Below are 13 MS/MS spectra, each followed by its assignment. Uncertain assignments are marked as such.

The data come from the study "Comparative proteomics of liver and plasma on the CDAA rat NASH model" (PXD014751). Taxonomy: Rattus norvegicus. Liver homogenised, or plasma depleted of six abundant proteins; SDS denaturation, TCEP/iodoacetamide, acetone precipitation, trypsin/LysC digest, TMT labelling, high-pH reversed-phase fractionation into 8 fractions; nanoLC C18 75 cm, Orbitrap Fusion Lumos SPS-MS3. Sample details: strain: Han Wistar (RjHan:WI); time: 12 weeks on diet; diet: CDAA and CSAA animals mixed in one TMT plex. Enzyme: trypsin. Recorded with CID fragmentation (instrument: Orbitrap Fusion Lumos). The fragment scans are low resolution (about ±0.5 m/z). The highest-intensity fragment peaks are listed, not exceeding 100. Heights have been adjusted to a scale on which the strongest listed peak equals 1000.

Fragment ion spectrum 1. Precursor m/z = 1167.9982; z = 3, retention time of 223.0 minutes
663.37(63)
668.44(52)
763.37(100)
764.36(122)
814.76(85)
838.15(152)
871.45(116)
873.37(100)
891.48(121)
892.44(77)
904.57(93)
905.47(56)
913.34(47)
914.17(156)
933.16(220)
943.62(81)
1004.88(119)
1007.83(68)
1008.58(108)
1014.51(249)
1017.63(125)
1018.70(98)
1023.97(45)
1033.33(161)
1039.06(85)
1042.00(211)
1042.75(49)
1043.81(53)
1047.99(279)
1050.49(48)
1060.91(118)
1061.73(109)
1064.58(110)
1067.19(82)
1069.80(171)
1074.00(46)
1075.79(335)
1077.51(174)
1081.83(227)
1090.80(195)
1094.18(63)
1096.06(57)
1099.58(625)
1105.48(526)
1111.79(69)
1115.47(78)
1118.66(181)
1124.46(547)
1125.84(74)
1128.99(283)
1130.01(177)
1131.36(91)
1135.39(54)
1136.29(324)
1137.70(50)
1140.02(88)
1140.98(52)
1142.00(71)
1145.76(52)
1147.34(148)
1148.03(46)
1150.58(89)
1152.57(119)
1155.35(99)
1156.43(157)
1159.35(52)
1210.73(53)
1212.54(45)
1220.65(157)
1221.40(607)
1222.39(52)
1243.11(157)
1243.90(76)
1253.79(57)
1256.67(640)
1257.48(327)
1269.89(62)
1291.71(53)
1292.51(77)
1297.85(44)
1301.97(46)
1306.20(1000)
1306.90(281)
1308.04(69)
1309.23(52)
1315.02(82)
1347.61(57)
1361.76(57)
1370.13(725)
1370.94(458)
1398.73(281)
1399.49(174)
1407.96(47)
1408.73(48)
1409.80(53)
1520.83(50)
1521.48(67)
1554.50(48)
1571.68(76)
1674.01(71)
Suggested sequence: [TMT6plex]-AAYQVAALPK[TMT6plex]GSRIEIEAIAVQGPFTTAGL selected as M+1
Est. probability: 0.75
Annotated peaks: 663.37 -> b4 | 763.37 -> y8 | 838.15 -> b20+++ | 873.37 -> y9-H2O | 891.48 -> y9 | 892.44 -> y9 isotope | 904.57 -> b7 | 905.47 -> b7 isotope | 1017.63 -> b8 | 1018.70 -> b8 isotope | 1064.58 -> b16++ | 1124.46 -> b29+++ | 1128.99 -> b17++ | 1155.35 -> b18-H2O++ | 1220.65 -> b19++ | 1243.11 -> y22++ | 1256.67 -> b20++ | 1306.20 -> b21++ | 1370.13 -> b22++ or y25++ | 1398.73 -> b23++

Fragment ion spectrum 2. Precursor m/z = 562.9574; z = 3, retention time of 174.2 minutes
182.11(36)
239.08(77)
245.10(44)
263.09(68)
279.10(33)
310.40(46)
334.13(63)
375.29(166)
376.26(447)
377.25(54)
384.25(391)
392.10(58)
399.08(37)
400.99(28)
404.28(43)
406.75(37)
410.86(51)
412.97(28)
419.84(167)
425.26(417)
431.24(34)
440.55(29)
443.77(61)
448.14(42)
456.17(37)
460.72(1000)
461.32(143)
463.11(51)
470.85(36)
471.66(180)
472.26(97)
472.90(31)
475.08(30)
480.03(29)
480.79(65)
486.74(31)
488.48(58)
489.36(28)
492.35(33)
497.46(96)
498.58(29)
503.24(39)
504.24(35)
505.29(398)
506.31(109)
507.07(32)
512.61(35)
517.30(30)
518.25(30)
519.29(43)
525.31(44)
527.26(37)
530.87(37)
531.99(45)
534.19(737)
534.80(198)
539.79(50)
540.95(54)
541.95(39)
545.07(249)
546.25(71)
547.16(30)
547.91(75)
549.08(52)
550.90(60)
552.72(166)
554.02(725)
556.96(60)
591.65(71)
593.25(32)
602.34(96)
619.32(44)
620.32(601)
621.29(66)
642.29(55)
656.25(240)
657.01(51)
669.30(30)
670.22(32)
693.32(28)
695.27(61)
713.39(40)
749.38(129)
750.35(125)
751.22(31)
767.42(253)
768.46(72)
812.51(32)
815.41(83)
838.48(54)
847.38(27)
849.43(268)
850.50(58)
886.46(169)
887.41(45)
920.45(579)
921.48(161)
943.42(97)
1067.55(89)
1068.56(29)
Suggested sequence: [TMT6plex]-N[Deamidated]FEEVAFDEK[TMT6plex]
Est. probability: 0.98
Mods: a TMT 6/10/11-plex tag on the N-terminus, deamidation on N1 and a TMT 6/10/11-plex tag on K10
Matched intensity: 55%
From protein: Protein disulfide-isomerase (P4hb, P04785)
Residues: 378-387
Species: Rattus norvegicus
Annotated peaks: 376.26 -> y1 | 377.25 -> y1 isotope | 384.25 -> y4++ | 419.84 -> y5++ | 425.26 -> b5++ | 460.72 -> b6++ | 492.35 -> b2 | 505.29 -> y2 | 506.31 -> y2 isotope | 534.19 -> b7++ or y7++ | 602.34 -> y3-H2O | 620.32 -> y3 | 656.25 -> b9++ | 749.38 -> y4-H2O | 767.42 -> y4 | 768.46 -> y4 isotope | 838.48 -> y5 | 849.43 -> b5 | 850.50 -> b5 isotope | 920.45 -> b6 | 921.48 -> b6 isotope | 1067.55 -> b7 | 1068.56 -> b7 isotope

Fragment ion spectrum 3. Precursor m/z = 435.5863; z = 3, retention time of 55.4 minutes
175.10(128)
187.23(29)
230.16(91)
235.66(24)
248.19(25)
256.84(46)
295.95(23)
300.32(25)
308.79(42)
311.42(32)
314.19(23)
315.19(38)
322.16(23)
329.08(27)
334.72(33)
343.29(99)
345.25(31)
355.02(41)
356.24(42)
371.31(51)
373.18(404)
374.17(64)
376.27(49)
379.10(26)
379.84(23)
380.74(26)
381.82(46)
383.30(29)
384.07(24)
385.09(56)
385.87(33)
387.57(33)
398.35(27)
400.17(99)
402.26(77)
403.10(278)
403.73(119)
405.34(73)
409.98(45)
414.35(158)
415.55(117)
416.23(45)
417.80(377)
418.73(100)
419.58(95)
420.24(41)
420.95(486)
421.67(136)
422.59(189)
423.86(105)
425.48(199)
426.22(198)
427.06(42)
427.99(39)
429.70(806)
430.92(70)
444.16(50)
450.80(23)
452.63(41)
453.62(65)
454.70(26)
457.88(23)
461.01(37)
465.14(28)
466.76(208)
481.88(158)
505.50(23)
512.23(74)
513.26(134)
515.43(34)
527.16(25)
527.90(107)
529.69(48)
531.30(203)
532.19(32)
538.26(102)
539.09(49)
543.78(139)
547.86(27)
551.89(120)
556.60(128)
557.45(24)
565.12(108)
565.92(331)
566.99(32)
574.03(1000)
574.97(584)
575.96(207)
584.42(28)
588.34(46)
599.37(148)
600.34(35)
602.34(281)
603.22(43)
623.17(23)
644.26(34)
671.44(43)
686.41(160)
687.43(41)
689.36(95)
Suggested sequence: [TMT6plex]-LTSASSRPTR
Est. probability: 0.99
Mods: a TMT 6/10/11-plex tag on the N-terminus
Matched intensity: 30%
Cleavage: one end was not made by the enzyme
Annotated peaks: 175.10 -> y1 | 343.29 -> b1 | 373.18 -> y3 | 374.17 -> y3 isotope | 426.22 -> b2-H2O | 427.06 -> b2-H2O isotope | 429.70 -> precursor-H2O+++ | 466.76 -> b7++ | 481.88 -> y9++ | 513.26 -> b3-H2O | 531.30 -> b3 | 532.19 -> b3 isotope | 565.92 -> b9++ | 602.34 -> b4 | 603.22 -> b4 isotope | 689.36 -> b5

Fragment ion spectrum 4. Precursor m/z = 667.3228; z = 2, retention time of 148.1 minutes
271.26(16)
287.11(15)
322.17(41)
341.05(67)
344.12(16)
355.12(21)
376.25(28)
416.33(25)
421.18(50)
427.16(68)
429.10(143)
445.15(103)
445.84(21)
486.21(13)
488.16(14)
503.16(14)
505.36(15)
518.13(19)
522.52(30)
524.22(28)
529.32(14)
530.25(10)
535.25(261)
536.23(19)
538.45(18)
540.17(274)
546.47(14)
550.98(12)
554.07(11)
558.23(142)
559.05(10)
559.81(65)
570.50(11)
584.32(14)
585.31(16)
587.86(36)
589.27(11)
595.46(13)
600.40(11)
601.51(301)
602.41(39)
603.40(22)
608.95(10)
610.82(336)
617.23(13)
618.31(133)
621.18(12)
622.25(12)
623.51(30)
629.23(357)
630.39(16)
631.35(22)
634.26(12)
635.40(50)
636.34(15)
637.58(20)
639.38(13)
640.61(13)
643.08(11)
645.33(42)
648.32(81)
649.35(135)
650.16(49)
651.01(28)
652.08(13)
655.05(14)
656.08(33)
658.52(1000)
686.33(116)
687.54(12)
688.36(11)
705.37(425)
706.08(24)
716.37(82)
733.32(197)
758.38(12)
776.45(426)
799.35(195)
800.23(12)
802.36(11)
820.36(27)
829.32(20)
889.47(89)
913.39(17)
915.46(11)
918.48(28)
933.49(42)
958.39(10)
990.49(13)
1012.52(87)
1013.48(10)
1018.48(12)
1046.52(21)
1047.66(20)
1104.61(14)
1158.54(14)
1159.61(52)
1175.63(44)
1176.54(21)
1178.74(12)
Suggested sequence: unidentified

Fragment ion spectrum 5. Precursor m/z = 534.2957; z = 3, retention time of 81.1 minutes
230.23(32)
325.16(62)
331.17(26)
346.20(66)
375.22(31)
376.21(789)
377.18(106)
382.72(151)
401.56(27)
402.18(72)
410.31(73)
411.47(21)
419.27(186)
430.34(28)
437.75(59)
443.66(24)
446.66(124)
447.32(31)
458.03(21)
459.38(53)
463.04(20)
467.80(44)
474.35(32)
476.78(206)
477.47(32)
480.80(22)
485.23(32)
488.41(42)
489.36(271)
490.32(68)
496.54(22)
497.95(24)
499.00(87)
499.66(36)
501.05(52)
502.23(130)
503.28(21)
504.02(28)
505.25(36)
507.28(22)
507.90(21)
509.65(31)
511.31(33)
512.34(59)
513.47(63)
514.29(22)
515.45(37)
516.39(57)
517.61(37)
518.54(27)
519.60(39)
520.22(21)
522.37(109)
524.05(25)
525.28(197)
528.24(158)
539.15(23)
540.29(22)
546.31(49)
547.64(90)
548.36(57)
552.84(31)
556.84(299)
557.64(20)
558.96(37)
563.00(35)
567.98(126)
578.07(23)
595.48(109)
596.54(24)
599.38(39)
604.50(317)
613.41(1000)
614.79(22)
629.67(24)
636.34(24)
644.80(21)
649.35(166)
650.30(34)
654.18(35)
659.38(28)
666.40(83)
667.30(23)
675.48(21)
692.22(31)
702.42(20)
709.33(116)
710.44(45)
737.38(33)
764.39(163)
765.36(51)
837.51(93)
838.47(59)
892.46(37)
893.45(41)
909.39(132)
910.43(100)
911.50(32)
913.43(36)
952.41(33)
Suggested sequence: K[TMT6plex]TSYQDC[Carbamidomethyl]IK[TMT6plex]
Est. probability: 0.90
Mods: a TMT 6/10/11-plex tag on K1, carbamidomethylation on C7 and a TMT 6/10/11-plex tag on K9
Matched intensity: 57%
Annotated peaks: 376.21 -> y1 | 377.18 -> y1 isotope | 382.72 -> y4++ | 419.27 -> b5++ | 446.66 -> y5++ | 459.38 -> b2 | 476.78 -> b6++ | 489.36 -> y2 | 490.32 -> y2 isotope | 546.31 -> b3 | 547.64 -> b7-H2O++ | 556.84 -> b7++ | 604.50 -> b8-H2O++ | 613.41 -> b8++ | 649.35 -> y3 | 650.30 -> y3 isotope | 709.33 -> b4 | 710.44 -> b4 isotope | 764.39 -> y4 | 765.36 -> y4 isotope | 837.51 -> b5 | 838.47 -> b5 isotope | 892.46 -> y5 | 952.41 -> b6

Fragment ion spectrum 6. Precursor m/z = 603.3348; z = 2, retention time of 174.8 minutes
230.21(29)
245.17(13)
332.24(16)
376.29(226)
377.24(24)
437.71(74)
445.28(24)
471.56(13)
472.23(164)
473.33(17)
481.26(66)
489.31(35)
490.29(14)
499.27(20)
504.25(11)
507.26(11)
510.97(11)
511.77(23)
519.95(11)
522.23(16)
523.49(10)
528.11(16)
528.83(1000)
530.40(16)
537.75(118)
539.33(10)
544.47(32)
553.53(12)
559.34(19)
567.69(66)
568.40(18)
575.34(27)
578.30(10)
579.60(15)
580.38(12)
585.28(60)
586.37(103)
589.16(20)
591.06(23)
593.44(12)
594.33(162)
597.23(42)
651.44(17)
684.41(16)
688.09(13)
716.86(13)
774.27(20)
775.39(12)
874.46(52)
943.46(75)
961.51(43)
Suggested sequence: [TMT6plex]-ATPEM[Oxidation]VSLL
Est. probability: 0.80
Annotated peaks: 481.26 -> b3-H2O | 499.27 -> b3 | 594.33 -> precursor-H2O++ | 874.46 -> b6 | 943.46 -> b7-H2O | 961.51 -> b7

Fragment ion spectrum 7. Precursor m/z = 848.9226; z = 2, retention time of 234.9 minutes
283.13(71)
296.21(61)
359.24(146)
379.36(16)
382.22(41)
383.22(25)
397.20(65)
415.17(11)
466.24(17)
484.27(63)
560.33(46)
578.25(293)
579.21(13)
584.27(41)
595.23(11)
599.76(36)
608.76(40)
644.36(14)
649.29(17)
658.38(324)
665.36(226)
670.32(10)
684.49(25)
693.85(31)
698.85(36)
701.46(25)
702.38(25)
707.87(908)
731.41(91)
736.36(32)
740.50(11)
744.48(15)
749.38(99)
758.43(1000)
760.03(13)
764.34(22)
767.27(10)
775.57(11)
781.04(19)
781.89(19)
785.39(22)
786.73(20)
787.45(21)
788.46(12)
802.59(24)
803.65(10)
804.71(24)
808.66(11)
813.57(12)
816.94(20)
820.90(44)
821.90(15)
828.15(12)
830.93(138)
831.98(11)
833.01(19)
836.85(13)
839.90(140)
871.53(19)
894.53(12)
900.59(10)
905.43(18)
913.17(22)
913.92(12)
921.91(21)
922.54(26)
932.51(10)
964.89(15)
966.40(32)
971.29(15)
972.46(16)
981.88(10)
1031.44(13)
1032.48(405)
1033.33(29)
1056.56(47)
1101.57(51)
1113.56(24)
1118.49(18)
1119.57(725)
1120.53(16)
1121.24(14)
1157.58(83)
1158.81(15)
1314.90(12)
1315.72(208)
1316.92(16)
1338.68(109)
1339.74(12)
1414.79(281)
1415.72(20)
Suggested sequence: [TMT6plex]-EPGAFDWSPVVTY
Est. probability: 0.99
Mods: a TMT 6/10/11-plex tag on the N-terminus
Matched intensity: 44%
From protein: Nicotinamide N-methyltransferase (Nnmt, A0ABK0M0V0)
Residues: 101-113
Species: Rattus norvegicus
Cleavage: one end was not made by the enzyme
Annotated peaks: 283.13 -> y2 | 359.24 -> b1 | 382.22 -> y3 | 560.33 -> y5-H2O | 578.25 -> y5 | 579.21 -> y5 isotope | 584.27 -> b4 | 665.36 -> y6 | 731.41 -> b5 | 839.90 -> precursor-H2O++ | 966.40 -> y8 | 1032.48 -> b7 | 1033.33 -> b7 isotope | 1101.57 -> b8-H2O | 1113.56 -> y9 | 1119.57 -> b8 | 1120.53 -> b8 isotope | 1315.72 -> b10 | 1316.92 -> b10 isotope | 1338.68 -> y12 | 1339.74 -> y12 isotope | 1414.79 -> b11 | 1415.72 -> b11 isotope

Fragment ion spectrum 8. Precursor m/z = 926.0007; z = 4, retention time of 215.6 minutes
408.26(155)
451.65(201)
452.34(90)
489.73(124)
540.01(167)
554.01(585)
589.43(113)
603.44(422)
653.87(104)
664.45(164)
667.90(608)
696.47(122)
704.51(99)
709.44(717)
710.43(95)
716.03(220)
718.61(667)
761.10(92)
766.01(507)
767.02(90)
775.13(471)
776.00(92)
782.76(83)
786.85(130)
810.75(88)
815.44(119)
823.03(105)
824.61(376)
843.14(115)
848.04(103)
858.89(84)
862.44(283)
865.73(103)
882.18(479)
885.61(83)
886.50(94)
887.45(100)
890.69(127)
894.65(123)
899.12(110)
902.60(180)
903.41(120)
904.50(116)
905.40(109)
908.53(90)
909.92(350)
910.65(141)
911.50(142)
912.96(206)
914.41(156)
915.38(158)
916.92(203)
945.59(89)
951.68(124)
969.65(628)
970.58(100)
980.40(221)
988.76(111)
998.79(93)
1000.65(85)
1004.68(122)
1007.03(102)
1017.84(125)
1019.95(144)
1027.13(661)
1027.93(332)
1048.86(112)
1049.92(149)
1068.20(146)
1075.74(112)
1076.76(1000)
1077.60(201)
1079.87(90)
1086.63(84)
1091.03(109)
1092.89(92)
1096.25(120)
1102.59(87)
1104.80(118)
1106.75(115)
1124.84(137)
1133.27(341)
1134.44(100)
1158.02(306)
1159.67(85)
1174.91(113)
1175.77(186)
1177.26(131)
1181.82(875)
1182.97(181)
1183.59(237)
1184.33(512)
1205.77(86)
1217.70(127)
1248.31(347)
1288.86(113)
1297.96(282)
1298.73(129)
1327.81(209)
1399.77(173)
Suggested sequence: [TMT6plex]-VK[TMT6plex]EYQVETIVDTLC[Carbamidomethyl]TNMLSDK[TMT6plex]EQLR selected as M+1
Est. probability: 0.90
Mods: a TMT 6/10/11-plex tag on the N-terminus, a TMT 6/10/11-plex tag on K2, carbamidomethylation on C14 and a TMT 6/10/11-plex tag on K21
Matched intensity: 42%
From protein: Cullin-associated NEDD8-dissociated protein 1 (Cand1, P97536)
Residues: 79-103
Species: Rattus norvegicus
Annotated peaks: 408.26 -> b3++ | 554.01 -> b5++ | 603.44 -> b6++ | 667.90 -> b7++ | 718.61 -> b8++ | 775.13 -> b9++ | 815.44 -> b3 | 824.61 -> b10++ | 862.44 -> y12++ | 882.18 -> b11++ | 902.60 -> y5 | 903.41 -> y5 isotope | 969.65 -> y14++ | 1027.13 -> y15++ | 1076.76 -> y16++ | 1086.63 -> y7-H2O | 1104.80 -> y7 | 1106.75 -> b5 | 1133.27 -> y17++ | 1183.59 -> y18++ | 1205.77 -> b6 | 1217.70 -> y8 | 1248.31 -> y19++ | 1297.96 -> y20++ | 1399.77 -> b20++

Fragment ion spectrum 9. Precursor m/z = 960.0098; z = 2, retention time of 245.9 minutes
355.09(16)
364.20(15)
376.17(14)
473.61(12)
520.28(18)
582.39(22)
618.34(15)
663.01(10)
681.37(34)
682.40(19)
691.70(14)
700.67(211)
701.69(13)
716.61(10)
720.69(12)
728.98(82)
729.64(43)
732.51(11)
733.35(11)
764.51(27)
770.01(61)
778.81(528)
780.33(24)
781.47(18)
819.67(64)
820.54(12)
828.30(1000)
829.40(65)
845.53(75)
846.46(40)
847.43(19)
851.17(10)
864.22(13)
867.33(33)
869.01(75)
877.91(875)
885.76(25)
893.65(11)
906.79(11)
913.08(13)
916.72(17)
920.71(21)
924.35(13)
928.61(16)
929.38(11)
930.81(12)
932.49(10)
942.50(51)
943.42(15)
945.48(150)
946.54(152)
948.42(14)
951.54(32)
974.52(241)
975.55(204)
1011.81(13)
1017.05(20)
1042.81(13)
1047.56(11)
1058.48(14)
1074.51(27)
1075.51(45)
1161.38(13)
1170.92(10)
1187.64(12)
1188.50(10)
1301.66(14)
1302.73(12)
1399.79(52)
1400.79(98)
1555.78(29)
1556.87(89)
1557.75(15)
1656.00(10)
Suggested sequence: [TMT6plex]-GMSLNLEPDNVGVVVF
Est. probability: 0.90
Mods: a TMT 6/10/11-plex tag on the N-terminus
Matched intensity: 36%
Cleavage: one end was not made by the enzyme
Annotated peaks: 828.30 -> b6-NH3 | 829.40 -> b6-NH3 isotope | 845.53 -> b6 | 846.46 -> b6 isotope | 945.48 -> y9 | 946.54 -> a7 | 974.52 -> b7 | 1074.51 -> y10 | 1399.79 -> b11 | 1555.78 -> b13

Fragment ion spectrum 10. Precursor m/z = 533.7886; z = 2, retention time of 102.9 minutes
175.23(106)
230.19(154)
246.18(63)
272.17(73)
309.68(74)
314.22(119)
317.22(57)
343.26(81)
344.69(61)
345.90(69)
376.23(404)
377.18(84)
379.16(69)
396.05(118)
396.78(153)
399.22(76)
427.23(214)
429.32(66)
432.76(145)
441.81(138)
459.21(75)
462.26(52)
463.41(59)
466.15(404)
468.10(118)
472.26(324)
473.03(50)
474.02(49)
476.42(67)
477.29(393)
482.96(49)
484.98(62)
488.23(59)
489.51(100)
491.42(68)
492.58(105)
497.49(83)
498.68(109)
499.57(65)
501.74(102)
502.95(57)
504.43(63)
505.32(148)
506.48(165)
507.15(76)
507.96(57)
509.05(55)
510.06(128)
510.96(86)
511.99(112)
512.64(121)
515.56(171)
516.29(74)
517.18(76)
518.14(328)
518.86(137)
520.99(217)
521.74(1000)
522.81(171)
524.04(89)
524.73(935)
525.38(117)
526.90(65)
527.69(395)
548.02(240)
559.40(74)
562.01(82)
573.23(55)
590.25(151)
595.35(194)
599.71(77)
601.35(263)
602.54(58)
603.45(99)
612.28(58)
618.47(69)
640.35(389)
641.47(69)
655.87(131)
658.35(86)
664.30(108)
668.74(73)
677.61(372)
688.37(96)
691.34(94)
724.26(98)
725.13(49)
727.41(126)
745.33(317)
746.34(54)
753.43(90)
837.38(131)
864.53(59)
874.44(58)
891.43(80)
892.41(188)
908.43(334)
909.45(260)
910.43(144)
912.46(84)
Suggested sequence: [TMT6plex]-LEEGSFR
Est. probability: 0.98
Mods: a TMT 6/10/11-plex tag on the N-terminus
Matched intensity: 26%
Cleavage: one end was not made by the enzyme
Annotated peaks: 343.26 -> b1 | 466.15 -> y4 | 472.26 -> b2 | 524.73 -> precursor-H2O++ | 573.23 -> a3 | 595.35 -> y5 | 601.35 -> b3 | 602.54 -> b3 isotope | 640.35 -> b4-H2O | 641.47 -> b4-H2O isotope | 658.35 -> b4 | 724.26 -> y6 | 725.13 -> y6 isotope | 727.41 -> b5-H2O | 745.33 -> b5 | 746.34 -> b5 isotope | 874.44 -> b6-H2O | 892.41 -> b6

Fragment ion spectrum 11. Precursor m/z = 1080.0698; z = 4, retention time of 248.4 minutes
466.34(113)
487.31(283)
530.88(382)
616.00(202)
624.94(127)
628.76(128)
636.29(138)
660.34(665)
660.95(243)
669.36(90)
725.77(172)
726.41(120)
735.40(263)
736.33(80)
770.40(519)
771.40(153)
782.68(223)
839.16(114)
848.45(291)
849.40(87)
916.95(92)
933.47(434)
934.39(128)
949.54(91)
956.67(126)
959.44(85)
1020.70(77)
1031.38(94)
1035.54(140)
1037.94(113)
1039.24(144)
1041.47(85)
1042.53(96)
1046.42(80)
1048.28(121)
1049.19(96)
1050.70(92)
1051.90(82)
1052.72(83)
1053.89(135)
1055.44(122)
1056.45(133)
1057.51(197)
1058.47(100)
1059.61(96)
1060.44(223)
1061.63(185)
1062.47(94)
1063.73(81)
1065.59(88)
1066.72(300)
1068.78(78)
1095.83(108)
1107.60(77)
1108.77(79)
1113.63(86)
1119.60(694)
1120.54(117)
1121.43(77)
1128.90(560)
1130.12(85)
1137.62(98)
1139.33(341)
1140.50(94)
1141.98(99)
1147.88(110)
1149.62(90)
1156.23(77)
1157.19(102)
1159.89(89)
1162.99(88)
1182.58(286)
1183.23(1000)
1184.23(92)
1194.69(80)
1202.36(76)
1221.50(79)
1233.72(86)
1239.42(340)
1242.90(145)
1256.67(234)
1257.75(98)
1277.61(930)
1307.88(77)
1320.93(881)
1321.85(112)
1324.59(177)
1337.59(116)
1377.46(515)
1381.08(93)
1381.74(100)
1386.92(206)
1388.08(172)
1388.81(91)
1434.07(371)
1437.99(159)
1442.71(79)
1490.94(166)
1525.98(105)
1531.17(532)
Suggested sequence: [TMT6plex]-DGSFVLTESTAILIYLSSK[TMT6plex]YQVADHWYPADLQAR selected as M+1
Est. probability: 0.99
Mods: a TMT 6/10/11-plex tag on the N-terminus and a TMT 6/10/11-plex tag on K19
Matched intensity: 50%
From protein: Glutathione S-transferase theta-2 (Gstt2, P30713)
Residues: 59-92
Species: Rattus norvegicus
Annotated peaks: 487.31 -> y4 | 636.29 -> b4 | 735.40 -> b5 | 736.33 -> b5 isotope | 770.40 -> y7 | 771.40 -> y7 isotope | 848.45 -> b6 | 849.40 -> b6 isotope | 916.95 -> y15++ | 933.47 -> y8 | 934.39 -> y8 isotope | 949.54 -> b7 | 1020.70 -> b17++ | 1066.72 -> b25+++ | 1119.60 -> y9 | 1120.54 -> y9 isotope | 1128.90 -> b26+++ | 1137.62 -> a9 | 1139.33 -> y17++ | 1182.58 -> y18++ | 1239.42 -> y19++ | 1242.90 -> b19++ | 1256.67 -> y10 | 1257.75 -> y10 isotope | 1277.61 -> b30+++ | 1320.93 -> y20++ | 1337.59 -> b11 | 1377.46 -> y21++ | 1434.07 -> y22++ | 1437.99 -> b22++ | 1442.71 -> y12 | 1525.98 -> y24++ | 1531.17 -> b24++

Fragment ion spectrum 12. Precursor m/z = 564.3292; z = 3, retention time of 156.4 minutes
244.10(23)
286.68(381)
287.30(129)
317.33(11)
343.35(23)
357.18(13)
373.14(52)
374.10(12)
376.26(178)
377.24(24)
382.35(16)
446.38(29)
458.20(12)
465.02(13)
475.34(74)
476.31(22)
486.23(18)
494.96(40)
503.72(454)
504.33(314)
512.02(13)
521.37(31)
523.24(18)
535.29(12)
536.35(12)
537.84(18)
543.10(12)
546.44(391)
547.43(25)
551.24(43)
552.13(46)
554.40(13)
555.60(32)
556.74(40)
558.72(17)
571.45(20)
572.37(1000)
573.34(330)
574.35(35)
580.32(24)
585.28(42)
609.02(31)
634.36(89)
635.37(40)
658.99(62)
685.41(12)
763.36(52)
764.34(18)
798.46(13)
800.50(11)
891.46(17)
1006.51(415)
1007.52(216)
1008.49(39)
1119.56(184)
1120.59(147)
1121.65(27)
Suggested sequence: [TMT6plex]-SFAVEQDIPVK[TMT6plex]
Est. probability: 0.99
Mods: a TMT 6/10/11-plex tag on the N-terminus and a TMT 6/10/11-plex tag on K11
Matched intensity: 71%
Cleavage: one end was not made by the enzyme
Annotated peaks: 286.68 -> y3++ | 343.35 -> y4++ | 373.14 -> b5-H2O++ | 376.26 -> y1 | 377.24 -> y1 isotope | 475.34 -> y2 | 476.31 -> y2 isotope | 494.96 -> b7-H2O++ | 503.72 -> b7++ | 551.24 -> b8-H2O++ | 572.37 -> y3 | 573.34 -> y3 isotope | 609.02 -> b9++ | 634.36 -> b4 | 635.37 -> b4 isotope | 763.36 -> b5 | 764.34 -> b5 isotope | 800.50 -> y5 | 891.46 -> b6 | 1006.51 -> b7 | 1007.52 -> b7 isotope | 1119.56 -> b8 | 1120.59 -> b8 isotope

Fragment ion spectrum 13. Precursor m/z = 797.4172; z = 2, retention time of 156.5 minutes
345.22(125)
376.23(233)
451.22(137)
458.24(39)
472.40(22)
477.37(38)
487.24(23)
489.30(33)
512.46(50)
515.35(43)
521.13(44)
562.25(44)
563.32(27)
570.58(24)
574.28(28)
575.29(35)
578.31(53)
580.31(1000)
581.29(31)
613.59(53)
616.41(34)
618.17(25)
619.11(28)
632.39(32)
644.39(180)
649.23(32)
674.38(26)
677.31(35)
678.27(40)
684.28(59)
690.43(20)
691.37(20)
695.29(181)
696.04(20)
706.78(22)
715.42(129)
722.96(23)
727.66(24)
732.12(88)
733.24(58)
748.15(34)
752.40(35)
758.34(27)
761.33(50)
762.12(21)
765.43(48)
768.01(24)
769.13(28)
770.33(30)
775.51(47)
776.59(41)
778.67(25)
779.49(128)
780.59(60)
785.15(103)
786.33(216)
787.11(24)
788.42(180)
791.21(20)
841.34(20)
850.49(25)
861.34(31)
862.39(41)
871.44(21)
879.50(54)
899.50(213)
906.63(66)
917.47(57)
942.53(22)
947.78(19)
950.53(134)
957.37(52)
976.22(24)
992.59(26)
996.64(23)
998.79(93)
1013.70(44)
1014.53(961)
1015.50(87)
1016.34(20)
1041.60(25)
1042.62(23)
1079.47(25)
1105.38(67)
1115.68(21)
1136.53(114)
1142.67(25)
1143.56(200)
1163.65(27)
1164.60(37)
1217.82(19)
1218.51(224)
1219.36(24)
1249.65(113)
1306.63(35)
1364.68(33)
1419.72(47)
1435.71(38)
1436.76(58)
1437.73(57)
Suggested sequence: [TMT6plex]-DLGEAALN[Deamidated]EYLR
Est. probability: 0.99
Mods: a TMT 6/10/11-plex tag on the N-terminus and deamidation on N8
Matched intensity: 59%
Annotated peaks: 345.22 -> b1 | 451.22 -> y3 | 458.24 -> b2 | 487.24 -> a3 | 515.35 -> b3 | 562.25 -> y4-H2O | 580.31 -> y4 | 581.29 -> y4 isotope | 644.39 -> b4 | 677.31 -> y5-H2O | 678.27 -> y5-NH3 | 695.29 -> y5 | 715.42 -> b5 | 786.33 -> b6 | 788.42 -> precursor-H2O++ | 862.39 -> y7-NH3 | 879.50 -> y7 | 899.50 -> b7 | 950.53 -> y8 | 1014.53 -> b8 | 1015.50 -> b8 isotope | 1079.47 -> y9 | 1136.53 -> y10 | 1143.56 -> b9 | 1249.65 -> y11 | 1306.63 -> b10 | 1419.72 -> b11